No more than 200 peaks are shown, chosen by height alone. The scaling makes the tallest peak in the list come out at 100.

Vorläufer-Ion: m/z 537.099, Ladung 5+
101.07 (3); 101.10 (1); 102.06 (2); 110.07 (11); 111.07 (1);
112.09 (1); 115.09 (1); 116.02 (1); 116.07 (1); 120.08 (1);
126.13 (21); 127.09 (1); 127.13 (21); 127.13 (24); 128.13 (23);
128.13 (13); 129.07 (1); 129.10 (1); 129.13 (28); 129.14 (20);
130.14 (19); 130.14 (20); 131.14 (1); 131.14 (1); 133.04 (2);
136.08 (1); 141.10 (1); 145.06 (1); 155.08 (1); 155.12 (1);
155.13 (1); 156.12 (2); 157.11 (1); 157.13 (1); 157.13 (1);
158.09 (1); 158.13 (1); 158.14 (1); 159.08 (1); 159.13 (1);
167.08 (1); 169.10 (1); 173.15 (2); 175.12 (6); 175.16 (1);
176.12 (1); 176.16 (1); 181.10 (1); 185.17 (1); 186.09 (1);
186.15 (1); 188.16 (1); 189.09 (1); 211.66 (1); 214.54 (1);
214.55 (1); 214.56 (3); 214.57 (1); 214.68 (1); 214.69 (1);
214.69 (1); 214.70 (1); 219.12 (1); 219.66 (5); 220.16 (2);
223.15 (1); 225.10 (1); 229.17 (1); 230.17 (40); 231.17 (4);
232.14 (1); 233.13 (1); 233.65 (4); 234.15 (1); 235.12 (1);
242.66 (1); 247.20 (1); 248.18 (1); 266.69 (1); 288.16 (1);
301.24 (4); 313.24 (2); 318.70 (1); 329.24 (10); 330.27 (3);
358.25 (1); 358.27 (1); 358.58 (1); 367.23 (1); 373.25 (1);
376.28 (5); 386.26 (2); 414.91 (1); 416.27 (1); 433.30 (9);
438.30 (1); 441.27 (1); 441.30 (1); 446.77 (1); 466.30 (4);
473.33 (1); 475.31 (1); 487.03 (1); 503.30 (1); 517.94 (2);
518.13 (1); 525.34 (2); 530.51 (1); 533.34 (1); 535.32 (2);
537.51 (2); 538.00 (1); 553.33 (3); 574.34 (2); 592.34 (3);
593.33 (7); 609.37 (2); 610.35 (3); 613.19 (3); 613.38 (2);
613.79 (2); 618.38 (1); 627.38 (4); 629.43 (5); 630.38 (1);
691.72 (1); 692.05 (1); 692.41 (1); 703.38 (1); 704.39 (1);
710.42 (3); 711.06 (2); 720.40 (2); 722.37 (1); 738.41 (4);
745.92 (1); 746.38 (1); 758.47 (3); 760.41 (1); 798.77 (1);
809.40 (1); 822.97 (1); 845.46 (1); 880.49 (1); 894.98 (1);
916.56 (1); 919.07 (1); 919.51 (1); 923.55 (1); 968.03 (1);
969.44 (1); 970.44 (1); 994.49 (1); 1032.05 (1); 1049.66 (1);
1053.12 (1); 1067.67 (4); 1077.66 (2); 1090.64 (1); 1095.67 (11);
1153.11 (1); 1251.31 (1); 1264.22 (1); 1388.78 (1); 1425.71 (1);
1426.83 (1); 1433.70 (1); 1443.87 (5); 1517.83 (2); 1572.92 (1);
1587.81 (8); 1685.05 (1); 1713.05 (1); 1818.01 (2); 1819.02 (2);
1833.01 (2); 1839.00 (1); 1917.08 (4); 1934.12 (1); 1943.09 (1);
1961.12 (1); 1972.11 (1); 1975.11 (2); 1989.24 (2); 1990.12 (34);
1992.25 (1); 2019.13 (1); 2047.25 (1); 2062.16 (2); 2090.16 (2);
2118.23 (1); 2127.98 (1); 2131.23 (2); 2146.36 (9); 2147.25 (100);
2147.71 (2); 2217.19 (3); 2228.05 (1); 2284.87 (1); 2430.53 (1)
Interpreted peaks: [(101.07, "imm(Q)"), (102.06, "imm(E)"), (110.07, "imm(H)"), (111.07, "imm(H) 13C"), (126.13, "reporter ion"), (127.13, "reporter ion"), (127.13, "reporter ion"), (128.13, "reporter ion"), (128.13, "reporter ion"), (129.13, "reporter ion"), (129.14, "reporter ion"), (130.14, "reporter ion"), (130.14, "reporter ion"), (131.14, "reporter ion"), (131.14, "reporter ion"), (133.04, "imm(C(cam))"), (136.08, "imm(Y)"), (230.17, "whole tag"), (231.17, "whole tag 13C"), (233.65, "b2++"), (234.15, "b2++ 13C"), (301.24, "a1"), (329.24, "b1"), (358.27, "y1-H2O"), (376.28, "y1"), (416.27, "y2-NH3"), (433.30, "y2"), (438.30, "a2"), (466.30, "b2"), (525.34, "a3"), (535.32, "b3-H2O"), (553.33, "b3"), (592.34, "b4-H2O"), (593.33, "y3"), (610.35, "b4"), (618.38, "int. K(tmt)PY"), (630.38, "int. SGQK(tmt)"), (710.42, "a5"), (720.40, "b5-H2O"), (722.37, "y4"), (738.41, "b5"), (809.40, "y5"), (969.44, "y6"), (994.49, "int. PYK(tmt)C(cam)SE"), (1067.67, "a6"), (1077.66, "b6-H2O"), (1095.67, "b6"), (1685.05, "a9"), (1713.05, "b9"), (1943.09, "b11-NH3")]
Candidates, best first:
1. (tmt)-VHSGQK(tmt)PYK(tmt)C(cam)SEC(cam)GK(tmt) (prob. 99%)
Formula: C105[13C]16H197N27[15N]4O32S2; Calculated monoisotopic mass: 2680.4601 Da; Share of listed intensity explained: 53%; Cleavages seen: 12 of 14; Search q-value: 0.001; Observed mass: 2680.459 Da

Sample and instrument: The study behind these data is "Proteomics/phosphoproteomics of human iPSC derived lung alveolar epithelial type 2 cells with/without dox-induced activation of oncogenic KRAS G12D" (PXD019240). Organism: Homo sapiens. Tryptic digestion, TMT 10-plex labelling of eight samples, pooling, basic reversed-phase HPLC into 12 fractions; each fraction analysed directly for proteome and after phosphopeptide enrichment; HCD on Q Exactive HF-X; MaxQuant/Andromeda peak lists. Conditions of this sample: strain: iPSC line with NKX2-1 GFP and SFTPC tdTomato reporters; material: iPSC-derived alveolar epithelial type 2 cells; genotype: doxycycline-inducible KRAS G12D in AAVS1; extract: whole proteome; tmt mix: doxycycline vs vehicle. Digested with trypsin. Run on Q Exactive HF-X. Where isotope peaks gave a fragment's charge, it was converted to its singly charged m/z.